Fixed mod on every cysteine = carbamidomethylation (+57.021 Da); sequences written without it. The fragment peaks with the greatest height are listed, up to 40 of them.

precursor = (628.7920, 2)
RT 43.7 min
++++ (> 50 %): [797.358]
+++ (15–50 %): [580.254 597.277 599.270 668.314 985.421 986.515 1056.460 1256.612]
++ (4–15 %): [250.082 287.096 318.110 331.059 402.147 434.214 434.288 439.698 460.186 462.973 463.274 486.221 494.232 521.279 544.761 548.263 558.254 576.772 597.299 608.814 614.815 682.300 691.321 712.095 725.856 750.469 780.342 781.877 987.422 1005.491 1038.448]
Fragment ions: 318.11 is int. GME, 434.21 is y(3), 580.25 is y(4)-NH3, 597.28 is y(4), 668.31 is y(5), 780.34 is y(6)-NH3, 797.36 is y(6), 985.42 is y(8), 1038.45 is y(9)-H2O, 1056.46 is y(9)
Putative peptide: SLAGMEAYCVR [99%]
Modifications: only the fixed ones; Calculated mass: 1255.5689 Da; Intensity explained: 52%; Cleavages seen: 6 of 10; Order not fixed by the main ion series: S1-L2, G4-M5, C9-R11

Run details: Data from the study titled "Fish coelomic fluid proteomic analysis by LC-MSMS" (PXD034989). The peptides result from digestion with trypsin. MS/MS acquired on timsTOF Pro.